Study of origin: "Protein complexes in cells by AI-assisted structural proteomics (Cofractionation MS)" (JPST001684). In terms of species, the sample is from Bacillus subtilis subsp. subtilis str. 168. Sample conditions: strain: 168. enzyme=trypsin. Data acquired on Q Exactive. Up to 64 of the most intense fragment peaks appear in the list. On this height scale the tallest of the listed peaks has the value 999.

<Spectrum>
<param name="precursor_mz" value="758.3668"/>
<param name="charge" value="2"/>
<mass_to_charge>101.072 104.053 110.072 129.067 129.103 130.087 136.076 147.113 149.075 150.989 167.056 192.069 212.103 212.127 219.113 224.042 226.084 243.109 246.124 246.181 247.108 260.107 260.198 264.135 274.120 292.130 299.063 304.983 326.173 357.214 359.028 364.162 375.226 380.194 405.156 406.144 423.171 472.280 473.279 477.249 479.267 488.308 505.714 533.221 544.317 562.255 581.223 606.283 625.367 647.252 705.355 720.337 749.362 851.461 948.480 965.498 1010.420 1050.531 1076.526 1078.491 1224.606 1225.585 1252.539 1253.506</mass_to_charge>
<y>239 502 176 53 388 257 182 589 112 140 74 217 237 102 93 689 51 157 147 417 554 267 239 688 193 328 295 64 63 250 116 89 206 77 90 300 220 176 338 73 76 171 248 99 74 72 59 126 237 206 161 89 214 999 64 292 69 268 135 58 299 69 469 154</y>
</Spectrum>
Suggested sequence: QYMQNPEHIEVK (almost certain, 99%)
Monoisotopic mass: 1514.7188 Da | Mass error: +0.2 ppm | Cleavages seen: 9 of 11 | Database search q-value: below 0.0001 | Taxon: Bacillus subtilis | Measured neutral mass: 1514.719 Da | Residues whose order the peaks leave open: Q1-Y2, P6-E7
Labelled peaks:
147.113,y1
246.181,y2
375.226,y3
488.308,y4
625.367,y5
851.461,y7
965.498,y8
1224.606,y10
292.130,b2
423.171,b3
129.103,y1-H2O
130.087,y1-NH3
357.214,y3-H2O
948.480,y8-NH3
274.120,b2-H2O
405.156,b3-H2O
406.144,b3-NH3
533.221,b4-H2O
1010.420,b8-H2O
505.714,b8-H2O 2+
562.255,b9-H2O 2+
1252.539,b10-H2O
101.072,a1
264.135,a2
749.362,precursor-H2O 2+
212.103,int(NP)
243.109,int(QN)
260.107,int(MQ)
364.162,int(PEH)
380.194,int(EHI)
477.249,int(PEHI)
705.355,int(PEHIEV)
104.053,imm. M
110.072,imm. H
136.076,imm. Y